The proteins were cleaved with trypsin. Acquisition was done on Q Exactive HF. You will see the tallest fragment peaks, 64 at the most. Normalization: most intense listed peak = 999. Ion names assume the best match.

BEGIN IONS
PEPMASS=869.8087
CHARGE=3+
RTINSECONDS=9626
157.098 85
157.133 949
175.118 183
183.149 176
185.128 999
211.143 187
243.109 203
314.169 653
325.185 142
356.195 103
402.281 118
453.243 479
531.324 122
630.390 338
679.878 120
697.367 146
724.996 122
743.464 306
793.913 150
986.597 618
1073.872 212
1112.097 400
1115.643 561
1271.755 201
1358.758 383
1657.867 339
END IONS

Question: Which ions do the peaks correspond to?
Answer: 185.128 -> b2 | 157.133 -> a2 | 314.169 -> b3 | 986.597 -> y9 | 1115.643 -> y10 | 453.243 -> PLNQ internal | 1112.097 -> y21 2+ | 1358.758 -> y13 | 1657.867 -> y16 | 630.390 -> y5 | 743.464 -> y6 | 243.109 -> NQ internal | 211.143 -> PL internal | 175.118 -> y1 | 183.149 -> PL-CO internal | 793.913 -> y15 2+ | 325.185 -> PLN internal | 531.324 -> y4 | 679.878 -> y13 2+ | 402.281 -> y3 | 157.098 -> GV internal

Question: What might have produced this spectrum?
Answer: ALEAPLNQIANNSGVEGSVIVEKVR, almost certain

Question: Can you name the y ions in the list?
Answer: y1, y3, y4, y5, y6, y9, y10, y13, y15, y16 and y21.

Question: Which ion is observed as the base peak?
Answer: The ion observed at m/z 185.128 is b2. It represents the first 2 residues (AL), charge 1+.

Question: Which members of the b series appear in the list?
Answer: b2 and b3.

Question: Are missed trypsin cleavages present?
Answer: 1 in total, after K23.